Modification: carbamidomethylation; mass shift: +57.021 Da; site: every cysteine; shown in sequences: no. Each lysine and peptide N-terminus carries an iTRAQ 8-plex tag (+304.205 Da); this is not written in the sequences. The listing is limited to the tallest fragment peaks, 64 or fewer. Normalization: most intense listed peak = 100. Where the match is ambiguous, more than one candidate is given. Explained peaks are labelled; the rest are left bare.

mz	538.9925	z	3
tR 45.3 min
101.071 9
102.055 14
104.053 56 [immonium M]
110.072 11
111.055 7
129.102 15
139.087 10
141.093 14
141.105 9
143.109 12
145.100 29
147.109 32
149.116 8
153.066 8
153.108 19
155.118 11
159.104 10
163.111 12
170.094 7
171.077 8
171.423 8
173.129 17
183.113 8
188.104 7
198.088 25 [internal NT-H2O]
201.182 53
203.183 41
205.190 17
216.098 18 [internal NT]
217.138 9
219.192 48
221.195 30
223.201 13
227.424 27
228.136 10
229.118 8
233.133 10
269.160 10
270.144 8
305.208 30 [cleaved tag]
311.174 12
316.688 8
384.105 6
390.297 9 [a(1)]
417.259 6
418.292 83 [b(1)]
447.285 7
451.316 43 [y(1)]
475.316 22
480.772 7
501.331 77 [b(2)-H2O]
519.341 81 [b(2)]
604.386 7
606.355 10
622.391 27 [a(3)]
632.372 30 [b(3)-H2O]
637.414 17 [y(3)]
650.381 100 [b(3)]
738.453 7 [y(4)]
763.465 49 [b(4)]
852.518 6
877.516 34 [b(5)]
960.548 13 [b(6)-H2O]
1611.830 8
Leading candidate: LTMLNTVSK 99%
Modifications: only the fixed ones
Chemical formula: C57[13C]14H127N17[15N]2O20S
Theoretical neutral mass: 1613.9636 Da
Intensity explained: 51%
Precursor neutral mass: 1613.956 Da

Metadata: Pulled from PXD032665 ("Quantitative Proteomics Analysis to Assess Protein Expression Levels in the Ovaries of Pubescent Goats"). Taxon: Capra hircus. Conditions of this sample: strain: Anhui white goat; material: ovary; itraq mix: prepubertal and pubertal ovaries. The protease used was trypsin. Which instrument? Q Exactive HF.